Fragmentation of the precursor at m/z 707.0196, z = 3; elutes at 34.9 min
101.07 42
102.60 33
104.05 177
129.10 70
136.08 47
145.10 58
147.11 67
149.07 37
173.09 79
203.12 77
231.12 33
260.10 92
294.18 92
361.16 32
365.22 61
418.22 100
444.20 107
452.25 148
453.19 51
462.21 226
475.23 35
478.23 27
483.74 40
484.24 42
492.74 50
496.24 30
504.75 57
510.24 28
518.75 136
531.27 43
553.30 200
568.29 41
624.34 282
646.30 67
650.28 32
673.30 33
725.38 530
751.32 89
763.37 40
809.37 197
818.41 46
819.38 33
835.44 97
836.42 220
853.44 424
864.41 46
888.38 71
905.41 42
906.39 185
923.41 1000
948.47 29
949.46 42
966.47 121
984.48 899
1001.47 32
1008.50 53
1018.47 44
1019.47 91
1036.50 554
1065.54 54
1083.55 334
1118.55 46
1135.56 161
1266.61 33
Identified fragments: y1+ +K = 147.11; y2+ +F = 294.18; y3+ +A = 365.22; y4+ +S = 452.25; y5+ +T = 553.30; y6+ +A = 624.34; y7+ +T = 725.38; y8+ +Q = 853.44; y9+ +M = 984.48; y9++ = 492.74; y10+ +V = 1083.55; b2+ +AT = 173.09; b5+ +TKE = 531.27; b6+ +D = 646.30; b7+ +Y = 809.37; b8+ +N = 923.41; b8++ = 462.21; b9+ +I = 1036.50; b9++ = 518.75; b10+ +V = 1135.56; b10++ = 568.29; b11+ +M = 1266.61; y1-H2O+ = 129.10; y8-H2O+ = 835.44; y8-NH3+ = 836.42; y8-H2O++ = 418.22; y9-H2O+ = 966.47; y9-H2O++ = 483.74; y9-NH3++ = 484.24; y10-H2O+ = 1065.54; b8-H2O+ = 905.41; b8-NH3+ = 906.39; b9-NH3+ = 1019.47; a2+ = 145.10; a9+ = 1008.50; internal VM-CO = 203.12; internal VM = 231.12; internal MQ = 260.10; internal MQT = 361.16; imm Q = 101.07; imm M = 104.05; imm Y = 136.08
Best hit: ATTKEDYNIVMQTATSAFK
ID confidence: confident
Close rivals: n/a
Modifications: none | Formula: C92H147N23O32S | Calculated mass: 2118.0303 Da | Precursor error: +3.1 ppm | Explained intensity: 88% | Cleavages seen: 15 of 18 | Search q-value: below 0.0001 | Protein: aldehyde dehydrogenase (NAD(+)) (Celly_1128, F0RFK8) | Neutral mass: 2118.037 Da | Order not fixed by the main ion series: A1-T2, T3-E5

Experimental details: Organisms in this study: Cellulophaga lytica and Pseudosulfitobacter pseudonitzschiae. The digestion used trypsin. The mass spectrometer used was Orbitrap Exploris 480, with HCD as the fragmentation method.